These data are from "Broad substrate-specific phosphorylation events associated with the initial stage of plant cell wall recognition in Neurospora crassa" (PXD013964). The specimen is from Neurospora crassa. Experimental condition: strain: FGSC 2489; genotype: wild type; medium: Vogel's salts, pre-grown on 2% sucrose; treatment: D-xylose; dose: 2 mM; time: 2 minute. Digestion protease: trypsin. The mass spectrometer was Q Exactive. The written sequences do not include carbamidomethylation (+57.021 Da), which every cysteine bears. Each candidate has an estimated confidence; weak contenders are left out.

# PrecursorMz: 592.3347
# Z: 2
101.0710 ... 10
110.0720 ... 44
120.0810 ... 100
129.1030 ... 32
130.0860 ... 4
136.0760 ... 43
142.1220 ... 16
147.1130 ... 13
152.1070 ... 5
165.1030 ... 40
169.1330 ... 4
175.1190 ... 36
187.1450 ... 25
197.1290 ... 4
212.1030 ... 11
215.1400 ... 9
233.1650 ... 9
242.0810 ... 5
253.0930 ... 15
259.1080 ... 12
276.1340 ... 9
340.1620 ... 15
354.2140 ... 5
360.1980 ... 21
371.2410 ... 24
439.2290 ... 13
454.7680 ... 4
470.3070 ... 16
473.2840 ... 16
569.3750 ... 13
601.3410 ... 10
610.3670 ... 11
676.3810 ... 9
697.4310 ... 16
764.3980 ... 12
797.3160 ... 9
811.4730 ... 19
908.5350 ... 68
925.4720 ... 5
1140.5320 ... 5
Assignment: FQPNQVVPVR (99%)
Molecular formula: C54H86N16O14; Matched intensity: 52%; Organism: Neurospora crassa; Measured neutral mass: 1182.655 Da; Order not fixed by the main ion series: F1-Q2, P8-V9
Labelled peaks: 175.1190 -> y1 | 371.2410 -> y3 | 470.3070 -> y4 | 569.3750 -> y5 | 697.4310 -> y6 | 811.4730 -> y7 | 908.5350 -> y8 | 454.7680 -> y8^2 | 276.1340 -> b2 | 354.2140 -> y3-NH3 | 259.1080 -> b2-NH3 | 169.1330 -> VP-CO internal | 197.1290 -> VP internal | 212.1030 -> PN internal | 340.1620 -> QPN internal | 439.2290 -> PNQV internal | 101.0710 -> immonium Q | 120.0810 -> immonium F